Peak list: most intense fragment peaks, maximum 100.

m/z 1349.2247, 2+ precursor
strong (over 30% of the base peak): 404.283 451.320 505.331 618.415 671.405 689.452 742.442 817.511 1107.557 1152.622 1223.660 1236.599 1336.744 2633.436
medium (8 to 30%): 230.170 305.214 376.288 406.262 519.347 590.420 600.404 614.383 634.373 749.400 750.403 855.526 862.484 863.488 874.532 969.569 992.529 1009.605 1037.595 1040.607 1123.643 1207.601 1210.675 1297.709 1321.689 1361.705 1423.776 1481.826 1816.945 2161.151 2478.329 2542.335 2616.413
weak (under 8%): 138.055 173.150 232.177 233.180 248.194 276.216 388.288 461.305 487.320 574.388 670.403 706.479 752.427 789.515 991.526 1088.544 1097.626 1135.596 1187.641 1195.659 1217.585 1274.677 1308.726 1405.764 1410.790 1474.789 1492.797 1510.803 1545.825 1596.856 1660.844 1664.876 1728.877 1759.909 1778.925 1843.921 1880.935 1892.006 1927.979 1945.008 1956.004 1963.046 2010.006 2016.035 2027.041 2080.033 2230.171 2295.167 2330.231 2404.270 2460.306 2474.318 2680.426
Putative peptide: (+304.21)-VTIAQGYDALSSM(+15.99)ANIAGYK(+304.21) [firm, 99%]
PTMs: a TMTpro tag on the N-terminus, oxidation on M13 and a TMTpro tag on K20; Elemental formula: C107[13C]14H195N25[15N]4O37S; Neutral mass: 2696.435 Da
Matched peaks: tag ion at 305.214, a1 at 376.288, b1 at 404.283, y1 at 451.320, b2-H2O at 487.320, b2 at 505.331, a3 at 590.420, b3-H2O at 600.404, y2 at 614.383, b3 at 618.415, y3 at 671.405, b4 at 689.452, y4 at 742.442, a5 at 789.515, b5 at 817.511, y5 at 855.526, b6 at 874.532, y6 at 969.569, a7 at 1009.605, b7 at 1037.595, y7 at 1040.607, y18-NH3++ at 1088.544, y8-CH4SO at 1123.643, b8-NH3 at 1135.596, b8 at 1152.622, y8 at 1187.641, a9 at 1195.659, y9-CH4SO at 1210.675, b9 at 1223.660, y9 at 1274.677, y10-CH4SO at 1297.709, b10 at 1336.744, y10 at 1361.705, b11-H2O at 1405.764, y11-CH4SO at 1410.790, b11 at 1423.776, y11 at 1474.789, y12-CH4SO at 1481.826, b12-H2O at 1492.797, b12 at 1510.803, y12 at 1545.825, y13-CH4SO at 1596.856, y13 at 1660.844, b14-CH4SO at 1664.876, b14 at 1728.877, y14-CH4SO at 1759.909, b15-CH4SO at 1778.925, y15-CH4SO at 1816.945, y15 at 1880.935, b16-CH4SO at 1892.006, y16-CH4SO at 1945.008, b16 at 1956.004, b17-CH4SO at 1963.046, b17-NH3 at 2010.006, y17-CH4SO at 2016.035, b17 at 2027.041, y17 at 2080.033, y19-CH4SO at 2230.171

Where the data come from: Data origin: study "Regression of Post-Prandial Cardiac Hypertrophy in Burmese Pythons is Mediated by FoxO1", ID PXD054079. Derived from Python bivittatus. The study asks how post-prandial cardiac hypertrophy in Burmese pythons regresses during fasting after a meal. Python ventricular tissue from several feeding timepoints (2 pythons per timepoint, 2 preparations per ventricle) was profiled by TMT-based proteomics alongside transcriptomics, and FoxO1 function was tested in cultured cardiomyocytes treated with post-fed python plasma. Sample conditions: material: heart ventricle tissue; mixed: pooled feeding timepoints (TMT multiplex). Proteolysis was carried out with trypsin. Mass spectrometer used: Q Exactive HF-X. Note that fragments of known charge are reported as if singly charged.